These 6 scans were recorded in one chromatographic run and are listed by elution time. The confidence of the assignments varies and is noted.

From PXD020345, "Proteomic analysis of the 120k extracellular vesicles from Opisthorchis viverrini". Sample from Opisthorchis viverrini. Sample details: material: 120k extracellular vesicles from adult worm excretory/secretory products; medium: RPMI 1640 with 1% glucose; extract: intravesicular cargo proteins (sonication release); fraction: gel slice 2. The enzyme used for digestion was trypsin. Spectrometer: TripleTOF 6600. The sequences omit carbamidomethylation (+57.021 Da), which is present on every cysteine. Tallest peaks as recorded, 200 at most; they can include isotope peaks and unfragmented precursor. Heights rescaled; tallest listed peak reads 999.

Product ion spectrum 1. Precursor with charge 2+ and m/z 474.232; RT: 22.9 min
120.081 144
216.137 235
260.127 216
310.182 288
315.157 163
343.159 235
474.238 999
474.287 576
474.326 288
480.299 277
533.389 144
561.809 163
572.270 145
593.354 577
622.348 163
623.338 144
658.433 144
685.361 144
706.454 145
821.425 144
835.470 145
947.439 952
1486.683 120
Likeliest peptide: unknown

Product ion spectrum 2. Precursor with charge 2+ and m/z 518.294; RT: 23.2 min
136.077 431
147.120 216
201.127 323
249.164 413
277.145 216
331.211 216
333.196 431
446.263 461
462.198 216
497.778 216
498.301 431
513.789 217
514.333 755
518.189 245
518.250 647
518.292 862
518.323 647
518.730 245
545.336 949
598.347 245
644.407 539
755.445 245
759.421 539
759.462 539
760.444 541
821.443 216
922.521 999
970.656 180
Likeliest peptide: IYDVVITGR (98%)
Marked peaks:
ion	m/z
immonium Y	136.077
a2	249.164
b2	277.145
y3	333.196
y4	446.263
precursor(2+)	518.292
y5	545.336
y6	644.407
y7	759.421
y8	922.521

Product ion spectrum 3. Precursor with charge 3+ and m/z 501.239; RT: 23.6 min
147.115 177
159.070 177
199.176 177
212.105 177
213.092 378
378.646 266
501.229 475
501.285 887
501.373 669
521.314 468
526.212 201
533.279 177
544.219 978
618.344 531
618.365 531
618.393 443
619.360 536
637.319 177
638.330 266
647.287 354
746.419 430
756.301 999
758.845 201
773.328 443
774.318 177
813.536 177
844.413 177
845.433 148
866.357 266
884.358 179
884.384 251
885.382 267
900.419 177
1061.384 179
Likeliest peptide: DGHFSPDQPNLFK (90%)
Marked peaks:
ion	m/z
y1	147.115
internal PN	212.105
internal PD	213.092
b7(2+)	378.646
y4	521.314
b5-18	526.212
b5	544.219
y5	618.365
y6	746.419
b7	756.301
y7-17	844.413
b8-18	866.357
b8	884.358

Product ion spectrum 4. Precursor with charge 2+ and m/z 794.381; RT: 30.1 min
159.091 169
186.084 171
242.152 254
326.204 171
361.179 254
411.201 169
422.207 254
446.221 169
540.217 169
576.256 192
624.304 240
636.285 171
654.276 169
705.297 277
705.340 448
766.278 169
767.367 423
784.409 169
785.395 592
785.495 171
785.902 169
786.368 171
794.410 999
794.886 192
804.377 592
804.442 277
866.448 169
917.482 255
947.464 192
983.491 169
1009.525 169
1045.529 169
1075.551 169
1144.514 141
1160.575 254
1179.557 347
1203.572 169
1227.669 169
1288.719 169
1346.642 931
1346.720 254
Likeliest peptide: QLWDQLVDQTADR (90%)
Marked peaks:
ion	m/z
immonium W	159.091
b2	242.152
y3	361.179
b3-17	411.201
b5-17	654.276
y6	705.297
b6-17	767.367
b6	784.409
precursor-18(2+)	785.395
precursor-18(2+)+i	785.902
y7-18	786.368
y7	804.377
b7-17	866.448
y8	917.482
y9	1045.529
y10	1160.575
y11	1346.642

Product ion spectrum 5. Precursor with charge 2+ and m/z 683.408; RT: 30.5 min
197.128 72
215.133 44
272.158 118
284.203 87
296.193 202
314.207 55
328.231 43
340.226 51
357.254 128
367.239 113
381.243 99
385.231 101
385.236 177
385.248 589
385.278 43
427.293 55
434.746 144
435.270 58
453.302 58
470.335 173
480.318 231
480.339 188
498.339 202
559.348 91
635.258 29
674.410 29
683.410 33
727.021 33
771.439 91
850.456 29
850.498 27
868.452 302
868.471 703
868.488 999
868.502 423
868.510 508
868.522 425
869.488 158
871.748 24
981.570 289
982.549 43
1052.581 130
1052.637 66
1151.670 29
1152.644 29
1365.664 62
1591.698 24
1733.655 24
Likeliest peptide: LTVAIPPDSALLR (98%)
Marked peaks:
ion	m/z
b2-18	197.128
b2	215.133
internal TVA	272.158
b3-18	296.193
b3	314.207
a4	357.254
b4-18	367.239
internal VAIP	381.243
b4	385.248
y8(2+)	434.746
a5	470.335
b5-18	480.318
b5	498.339
y5	559.348
y6	674.410
precursor(2+)	683.410
y7	771.439
y8-18	850.498
y8	868.488
y9	981.570
y10	1052.637
y11	1151.670

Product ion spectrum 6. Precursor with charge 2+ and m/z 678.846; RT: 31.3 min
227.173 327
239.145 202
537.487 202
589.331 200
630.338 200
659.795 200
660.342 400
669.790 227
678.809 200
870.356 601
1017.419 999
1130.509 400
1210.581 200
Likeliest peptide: LLIFYDGCDIK (90%)
Marked peaks:
ion	m/z
b2	227.173
y7	870.356
y8	1017.419
y9	1130.509
b10	1210.581